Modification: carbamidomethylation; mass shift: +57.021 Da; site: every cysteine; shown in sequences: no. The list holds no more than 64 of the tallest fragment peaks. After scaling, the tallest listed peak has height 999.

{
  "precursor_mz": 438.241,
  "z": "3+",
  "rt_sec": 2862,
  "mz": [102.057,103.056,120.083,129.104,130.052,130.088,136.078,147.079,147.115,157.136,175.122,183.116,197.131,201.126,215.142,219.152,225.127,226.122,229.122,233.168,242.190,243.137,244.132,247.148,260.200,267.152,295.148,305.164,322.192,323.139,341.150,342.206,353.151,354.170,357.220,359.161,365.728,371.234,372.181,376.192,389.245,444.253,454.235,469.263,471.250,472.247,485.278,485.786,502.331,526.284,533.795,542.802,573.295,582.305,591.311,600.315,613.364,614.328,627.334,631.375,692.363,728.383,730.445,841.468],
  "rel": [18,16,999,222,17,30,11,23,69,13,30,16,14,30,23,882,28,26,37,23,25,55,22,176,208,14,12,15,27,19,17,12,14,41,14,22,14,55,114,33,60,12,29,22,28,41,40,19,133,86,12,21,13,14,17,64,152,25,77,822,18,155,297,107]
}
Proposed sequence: IDDKLTTGFFR
Reliability: 99%
Modifications: none | Monoisotopic mass: 1311.6823 Da | Matched intensity: 32% | Bond coverage: 9 of 10 | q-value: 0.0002 | Neutral mass: 1311.701 Da
Matched peaks:
m/z 120.083: Imm-F
m/z 728.383: y6
m/z 841.468: y7
m/z 526.284: y4
m/z 627.334: y5
m/z 600.315: y10^2
m/z 472.247: b4
m/z 229.122: b2
m/z 201.126: a2
m/z 175.122: y1
m/z 454.235: b4-18
m/z 322.192: y2
m/z 359.161: internal DDK
m/z 469.263: y3
m/z 542.802: y9^2
m/z 591.311: y10-18^2
m/z 305.164: y2-17
m/z 357.220: internal DKL
m/z 444.253: a4
m/z 533.795: y9-18^2

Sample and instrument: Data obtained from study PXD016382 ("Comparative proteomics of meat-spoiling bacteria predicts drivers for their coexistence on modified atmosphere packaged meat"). The sample: material: bacterial cells; medium: meat simulation medium; time: exponential growth phase. The proteins had been digested by trypsin. Fragmentation: HCD; instrument: Q Exactive HF-X.